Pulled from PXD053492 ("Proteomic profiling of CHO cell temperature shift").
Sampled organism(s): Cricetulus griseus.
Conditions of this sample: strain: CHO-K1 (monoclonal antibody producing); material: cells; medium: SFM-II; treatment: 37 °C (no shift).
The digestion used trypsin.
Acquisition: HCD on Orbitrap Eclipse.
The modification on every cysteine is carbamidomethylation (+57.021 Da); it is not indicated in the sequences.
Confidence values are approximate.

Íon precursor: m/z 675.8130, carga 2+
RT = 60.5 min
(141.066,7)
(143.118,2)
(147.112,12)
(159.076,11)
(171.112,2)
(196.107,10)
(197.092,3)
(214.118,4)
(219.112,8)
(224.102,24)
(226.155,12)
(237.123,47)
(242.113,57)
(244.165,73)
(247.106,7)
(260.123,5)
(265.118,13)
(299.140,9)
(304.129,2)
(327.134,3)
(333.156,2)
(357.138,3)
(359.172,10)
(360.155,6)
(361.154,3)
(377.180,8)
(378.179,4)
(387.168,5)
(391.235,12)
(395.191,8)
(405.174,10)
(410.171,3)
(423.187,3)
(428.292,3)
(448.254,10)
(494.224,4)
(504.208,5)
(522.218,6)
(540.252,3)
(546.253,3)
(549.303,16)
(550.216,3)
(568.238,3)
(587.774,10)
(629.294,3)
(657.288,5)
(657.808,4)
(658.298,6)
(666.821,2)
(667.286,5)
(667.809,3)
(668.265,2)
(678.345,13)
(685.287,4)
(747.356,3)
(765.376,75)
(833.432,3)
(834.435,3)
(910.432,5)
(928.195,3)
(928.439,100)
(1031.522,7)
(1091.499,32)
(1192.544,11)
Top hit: GTTYYSETGFPK, probability 99%
PTMs: none
Chemical formula: C62H87N13O21
Monoisotopic mass: 1349.6139 Da
Mass error: -1.8 ppm
Matched intensity: 76%
Backbone bonds with an ion: 10 of 11
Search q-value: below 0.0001
Protein match: Tetraspanin (Tspan6, G3H5Y9)
Position in protein: 164-175
Organism: Cricetulus griseus
Observed mass: 1349.611 Da
Explained peaks:
(141.066,7) b2-H2O
(143.118,2) unassigned
(147.112,12) y1
(159.076,11) b2
(171.112,2) unassigned
(196.107,10) unassigned
(197.092,3) unassigned
(214.118,4) unassigned
(219.112,8) unassigned
(224.102,24) unassigned
(226.155,12) y2-H2O
(237.123,47) TY-CO internal
(242.113,57) b3-H2O
(244.165,73) y2
(247.106,7) TY-H2O internal
(260.123,5) b3
(265.118,13) TY internal
(299.140,9) YY-CO internal
(304.129,2) unassigned
(327.134,3) YY internal
(333.156,2) unassigned
(357.138,3) unassigned
(359.172,10) unassigned
(360.155,6) unassigned
(361.154,3) unassigned
(377.180,8) unassigned
(378.179,4) unassigned
(387.168,5) unassigned
(391.235,12) y3
(395.191,8) a4
(405.174,10) b4-H2O
(410.171,3) unassigned
(423.187,3) b4
(428.292,3) unassigned
(448.254,10) y4
(494.224,4) unassigned
(504.208,5) unassigned
(522.218,6) unassigned
(540.252,3) unassigned
(546.253,3) y9++
(549.303,16) y5
(550.216,3) unassigned
(568.238,3) b5-H2O
(587.774,10) y10-H2O++
(629.294,3) unassigned
(657.288,5) unassigned
(657.808,4) unassigned
(658.298,6) unassigned
(666.821,2) unassigned
(667.286,5) unassigned
(667.809,3) unassigned
(668.265,2) unassigned
(678.345,13) y6
(685.287,4) unassigned
(747.356,3) unassigned
(765.376,75) y7
(833.432,3) unassigned
(834.435,3) unassigned
(910.432,5) y8-H2O
(928.195,3) unassigned
(928.439,100) y8
(1031.522,7) unassigned
(1091.499,32) y9
(1192.544,11) y10